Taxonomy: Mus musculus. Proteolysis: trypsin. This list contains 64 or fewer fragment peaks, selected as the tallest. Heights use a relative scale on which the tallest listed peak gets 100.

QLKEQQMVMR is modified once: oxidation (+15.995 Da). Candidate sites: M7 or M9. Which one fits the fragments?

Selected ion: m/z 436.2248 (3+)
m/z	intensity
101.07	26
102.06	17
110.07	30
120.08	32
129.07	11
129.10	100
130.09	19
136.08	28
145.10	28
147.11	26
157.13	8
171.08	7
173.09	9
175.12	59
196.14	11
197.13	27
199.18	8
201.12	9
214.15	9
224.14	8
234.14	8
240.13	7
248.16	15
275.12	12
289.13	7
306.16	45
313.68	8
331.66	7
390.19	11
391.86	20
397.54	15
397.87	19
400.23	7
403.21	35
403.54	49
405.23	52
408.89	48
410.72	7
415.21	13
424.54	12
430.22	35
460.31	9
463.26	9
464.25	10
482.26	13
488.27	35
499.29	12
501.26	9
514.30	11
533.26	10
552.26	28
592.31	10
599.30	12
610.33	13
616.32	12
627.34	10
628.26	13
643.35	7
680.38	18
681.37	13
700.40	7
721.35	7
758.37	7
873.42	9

M7 accounts for y2 at 306.16, y3 at 405.23 and b8++ at 501.26, which M9 cannot do. Localized to M7: QLKEQQM[Oxidation]VMR.

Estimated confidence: 99%
Fragment ions: a1 101.07, E immonium 102.06, y1 175.12, a2 214.15, b2-H2O 224.14, y2-NH3 289.13, y2 306.16, y3 405.23, prec-H2O+++ 430.22, b4-NH3 482.26, y4-CH4SO 488.27, b4 499.29, b8++ 501.26, y8++ 533.26, y4 552.26, y5-CH4SO 616.32, y7-CH4SO 873.42